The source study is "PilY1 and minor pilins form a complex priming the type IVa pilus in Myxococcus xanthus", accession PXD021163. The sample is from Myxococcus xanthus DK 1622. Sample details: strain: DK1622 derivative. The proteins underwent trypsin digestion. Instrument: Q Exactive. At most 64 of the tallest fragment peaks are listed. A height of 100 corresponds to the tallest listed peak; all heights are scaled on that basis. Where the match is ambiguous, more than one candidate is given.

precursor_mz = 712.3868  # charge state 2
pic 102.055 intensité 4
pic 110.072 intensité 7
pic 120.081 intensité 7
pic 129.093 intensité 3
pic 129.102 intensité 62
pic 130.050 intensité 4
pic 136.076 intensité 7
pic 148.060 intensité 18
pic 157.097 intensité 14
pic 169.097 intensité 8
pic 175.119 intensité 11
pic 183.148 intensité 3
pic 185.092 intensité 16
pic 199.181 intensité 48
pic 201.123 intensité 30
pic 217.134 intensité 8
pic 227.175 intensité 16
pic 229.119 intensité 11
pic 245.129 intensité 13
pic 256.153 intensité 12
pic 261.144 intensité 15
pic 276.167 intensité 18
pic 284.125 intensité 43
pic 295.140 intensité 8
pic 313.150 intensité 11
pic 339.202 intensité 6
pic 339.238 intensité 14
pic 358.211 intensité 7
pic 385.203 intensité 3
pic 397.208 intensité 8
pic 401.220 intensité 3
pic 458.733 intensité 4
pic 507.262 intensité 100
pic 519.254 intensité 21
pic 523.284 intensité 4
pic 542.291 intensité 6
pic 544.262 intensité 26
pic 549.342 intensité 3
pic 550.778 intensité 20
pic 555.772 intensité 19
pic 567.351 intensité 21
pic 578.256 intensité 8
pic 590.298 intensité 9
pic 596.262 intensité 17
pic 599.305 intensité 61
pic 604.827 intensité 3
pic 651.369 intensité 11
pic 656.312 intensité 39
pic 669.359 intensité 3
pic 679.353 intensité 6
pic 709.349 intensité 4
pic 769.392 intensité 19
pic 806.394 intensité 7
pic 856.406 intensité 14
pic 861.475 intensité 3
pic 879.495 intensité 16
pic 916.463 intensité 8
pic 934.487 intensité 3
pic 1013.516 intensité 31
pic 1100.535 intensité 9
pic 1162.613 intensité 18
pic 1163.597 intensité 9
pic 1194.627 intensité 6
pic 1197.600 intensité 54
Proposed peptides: {"LIPSPFLHGGETR": "99%"}
Chemical formula: C65H102N18O18
Theoretical neutral mass: 1422.7619 Da
Precursor error: -2.0 ppm
Cleavages seen: 9 of 12
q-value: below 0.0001
Protein match: Hydrolase, alpha/beta fold family (MXAN_0220, Q1DFS1)
Location: 286-298
Taxon: Myxococcus xanthus
Measured neutral mass: 1422.759 Da
Order not fixed by the main ion series: G9-E11
Matched peaks:
* 175.119 = y1
* 276.167 = y2
* 519.254 = y5
* 656.312 = y6
* 769.392 = y7
* 385.203 = y7^2
* 916.463 = y8
* 458.733 = y8^2
* 1013.516 = y9
* 507.262 = y9^2
* 550.778 = y10^2
* 1197.600 = y11
* 599.305 = y11^2
* 227.175 = b2
* 590.298 = y11-18^2
* 199.181 = a2
* 157.097 = int. PS-28
* 185.092 = int. PS
* 217.134 = int. PF-28
* 245.129 = int. PF
* 358.211 = int. PFL
* 679.353 = int. PSPFLH
* 102.055 = E immonium
* 110.072 = H immonium
* 120.081 = F immonium